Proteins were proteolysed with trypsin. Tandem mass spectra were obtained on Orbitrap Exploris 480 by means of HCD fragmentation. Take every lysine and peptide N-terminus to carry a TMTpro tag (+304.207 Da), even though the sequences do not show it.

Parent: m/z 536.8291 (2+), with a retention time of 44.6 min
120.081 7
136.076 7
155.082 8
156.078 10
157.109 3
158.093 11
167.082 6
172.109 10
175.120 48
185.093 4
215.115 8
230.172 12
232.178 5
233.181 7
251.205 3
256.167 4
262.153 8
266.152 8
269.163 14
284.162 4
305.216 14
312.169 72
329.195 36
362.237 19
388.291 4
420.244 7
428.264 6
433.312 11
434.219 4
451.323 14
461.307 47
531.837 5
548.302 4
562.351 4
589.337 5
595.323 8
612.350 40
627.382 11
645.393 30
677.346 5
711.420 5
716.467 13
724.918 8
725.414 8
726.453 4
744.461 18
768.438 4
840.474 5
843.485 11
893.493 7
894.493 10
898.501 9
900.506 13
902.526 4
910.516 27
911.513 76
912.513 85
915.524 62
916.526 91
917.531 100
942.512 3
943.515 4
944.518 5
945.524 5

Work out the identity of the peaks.
* 175.120 = y1 +R
* 329.195 = y3 +PG
* 428.264 = y4 +V
* 612.350 = y6 +PS
* 711.420 = y7 +V
* 362.237 = b1 +G
* 461.307 = b2 +V
* 645.393 = b4 +PS
* 744.461 = b5 +V
* 157.109 = y1-H2O
* 158.093 = y1-NH3
* 215.115 = y2-NH3
* 312.169 = y3-NH3
* 595.323 = y6-NH3
* 627.382 = b4-H2O
* 726.453 = b5-H2O
* 433.312 = a2
* 716.467 = a5
* 266.152 = int. VPS-H2O
* 284.162 = int. VPS
* 305.216 = cleaved tag

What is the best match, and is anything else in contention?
{"GVPSVPGR": "95%"}

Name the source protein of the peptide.
Armadillo repeat-containing X-linked protein 2 (Armcx2, Q6A058), residues 287 to 294.

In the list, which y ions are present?
y1, y3, y4, y6 and y7.

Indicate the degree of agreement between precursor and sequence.
The theoretical value, m/z 536.8253, yields a relative error of +7.0 ppm.

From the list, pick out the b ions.
b1, b2, b4 and b5.